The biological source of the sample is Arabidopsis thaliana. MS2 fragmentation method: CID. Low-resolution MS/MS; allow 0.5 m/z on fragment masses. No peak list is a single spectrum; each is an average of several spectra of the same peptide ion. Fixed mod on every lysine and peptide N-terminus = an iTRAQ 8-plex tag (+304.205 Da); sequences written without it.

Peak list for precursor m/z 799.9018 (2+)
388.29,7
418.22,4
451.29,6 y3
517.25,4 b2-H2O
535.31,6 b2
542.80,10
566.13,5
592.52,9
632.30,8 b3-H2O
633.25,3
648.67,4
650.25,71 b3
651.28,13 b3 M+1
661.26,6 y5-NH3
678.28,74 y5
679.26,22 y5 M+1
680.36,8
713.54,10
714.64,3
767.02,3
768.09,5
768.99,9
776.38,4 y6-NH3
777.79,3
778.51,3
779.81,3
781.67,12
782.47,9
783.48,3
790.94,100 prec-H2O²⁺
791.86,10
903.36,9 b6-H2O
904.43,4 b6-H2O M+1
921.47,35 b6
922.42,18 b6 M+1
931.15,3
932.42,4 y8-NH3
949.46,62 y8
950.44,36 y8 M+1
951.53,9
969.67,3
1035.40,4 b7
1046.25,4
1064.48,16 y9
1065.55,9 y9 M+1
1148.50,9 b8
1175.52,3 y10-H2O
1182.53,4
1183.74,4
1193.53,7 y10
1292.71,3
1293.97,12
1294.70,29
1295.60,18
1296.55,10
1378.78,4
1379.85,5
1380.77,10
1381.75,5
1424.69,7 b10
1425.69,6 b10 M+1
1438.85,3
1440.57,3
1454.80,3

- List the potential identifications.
  TEDGVDNLFER (confidence 99%)

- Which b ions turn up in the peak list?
  b2, b3, b6, b7, b8 and b10.

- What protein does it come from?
  Methylenetetrahydrofolate reductase (NADH) 2 (MTHFR2, O80585), residues 27 to 37.

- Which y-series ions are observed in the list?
  y3, y5, y8, y9 and y10.